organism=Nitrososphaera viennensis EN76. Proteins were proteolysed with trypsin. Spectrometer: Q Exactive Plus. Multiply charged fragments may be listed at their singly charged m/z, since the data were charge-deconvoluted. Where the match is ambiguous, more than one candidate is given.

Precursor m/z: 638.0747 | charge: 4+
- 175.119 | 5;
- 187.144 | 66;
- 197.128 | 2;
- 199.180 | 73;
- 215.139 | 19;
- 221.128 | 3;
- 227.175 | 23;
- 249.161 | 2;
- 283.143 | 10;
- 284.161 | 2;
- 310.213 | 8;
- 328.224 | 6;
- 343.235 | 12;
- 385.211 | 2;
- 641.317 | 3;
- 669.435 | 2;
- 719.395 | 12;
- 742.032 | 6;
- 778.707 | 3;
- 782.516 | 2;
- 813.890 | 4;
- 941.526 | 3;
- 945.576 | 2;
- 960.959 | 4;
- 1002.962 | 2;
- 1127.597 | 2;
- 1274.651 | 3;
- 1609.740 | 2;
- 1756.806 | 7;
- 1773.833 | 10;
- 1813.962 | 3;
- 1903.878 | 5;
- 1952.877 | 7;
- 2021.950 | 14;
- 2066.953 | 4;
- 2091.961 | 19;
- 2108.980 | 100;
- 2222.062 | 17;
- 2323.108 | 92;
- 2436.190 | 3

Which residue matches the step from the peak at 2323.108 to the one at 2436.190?
The gap is 113.082, which matches leucine or isoleucine (L/I), residue mass 113.084.

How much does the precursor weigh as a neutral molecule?
The neutral mass is 2548.270 Da, from (m/z − 1.00728) × 4.

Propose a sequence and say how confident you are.
* IITISTFFSEENRYEQRPYR (99%)

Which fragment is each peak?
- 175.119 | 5 y(1);
- 187.144 | 66 int. IT-CO;
- 197.128 | 2 int. IT-H2O;
- 199.180 | 73 a(2);
- 215.139 | 19 int. IT;
- 221.128 | 3 ?;
- 227.175 | 23 b(2);
- 249.161 | 2 ?;
- 283.143 | 10 ?;
- 284.161 | 2 ?;
- 310.213 | 8 b(3)-H2O;
- 328.224 | 6 b(3);
- 343.235 | 12 ?;
- 385.211 | 2 ?;
- 641.317 | 3 ?;
- 669.435 | 2 ?;
- 719.395 | 12 y(5);
- 742.032 | 6 ?;
- 778.707 | 3 ?;
- 782.516 | 2 ?;
- 813.890 | 4 y(12) 2+;
- 941.526 | 3 ?;
- 945.576 | 2 ?;
- 960.959 | 4 y(14) 2+;
- 1002.962 | 2 y(15)-NH3 2+;
- 1127.597 | 2 ?;
- 1274.651 | 3 ?;
- 1609.740 | 2 y(12)-NH3;
- 1756.806 | 7 y(13)-NH3;
- 1773.833 | 10 y(13);
- 1813.962 | 3 ?;
- 1903.878 | 5 y(14)-NH3;
- 1952.877 | 7 ?;
- 2021.950 | 14 y(15);
- 2066.953 | 4 ?;
- 2091.961 | 19 y(16)-NH3;
- 2108.980 | 100 y(16);
- 2222.062 | 17 y(17);
- 2323.108 | 92 y(18);
- 2436.190 | 3 y(19)